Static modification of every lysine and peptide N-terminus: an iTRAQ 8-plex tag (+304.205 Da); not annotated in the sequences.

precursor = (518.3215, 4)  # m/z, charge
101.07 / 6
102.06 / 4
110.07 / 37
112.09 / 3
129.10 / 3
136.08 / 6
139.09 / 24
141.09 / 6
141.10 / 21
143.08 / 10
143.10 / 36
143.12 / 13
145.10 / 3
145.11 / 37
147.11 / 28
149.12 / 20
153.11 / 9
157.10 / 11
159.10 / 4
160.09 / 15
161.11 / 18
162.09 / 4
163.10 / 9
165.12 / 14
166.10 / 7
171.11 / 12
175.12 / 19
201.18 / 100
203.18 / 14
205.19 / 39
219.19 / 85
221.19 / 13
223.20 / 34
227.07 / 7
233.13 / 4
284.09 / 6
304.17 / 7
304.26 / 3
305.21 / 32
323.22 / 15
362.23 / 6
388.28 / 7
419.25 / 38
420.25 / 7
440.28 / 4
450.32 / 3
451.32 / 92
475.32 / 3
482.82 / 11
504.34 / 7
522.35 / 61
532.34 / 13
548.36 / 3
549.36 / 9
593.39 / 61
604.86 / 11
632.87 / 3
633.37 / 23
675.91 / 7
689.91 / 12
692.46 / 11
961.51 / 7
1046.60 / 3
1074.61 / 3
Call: NLKEDGLVAAK
Confidence: 99%
Alternatives: nothing close
Chemical formula: C71[13C]21H160N23[15N]3O26
Intensity explained: 33%
Protein match: Guanine nucleotide-binding protein G(o) subunit alpha (A0A3Q1EXH1)
Position in protein: 22-32
Precursor neutral mass: 2069.257 Da
Residues the ladder does not order: E4-D5
Explained peaks:
102.06,imm(E)
305.21,cleaved tag
419.25,b1
451.32,y1
482.82,b3++
504.34,a2
522.35,y2
532.34,b2
593.39,y3
604.86,b5++
633.37,b6++
689.91,b7++
692.46,y4

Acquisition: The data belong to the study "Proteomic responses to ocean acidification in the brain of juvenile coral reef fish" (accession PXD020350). Organism(s): Acanthochromis polyacanthus. Digested with trypsin. Instrument for these spectra: Q Exactive HF.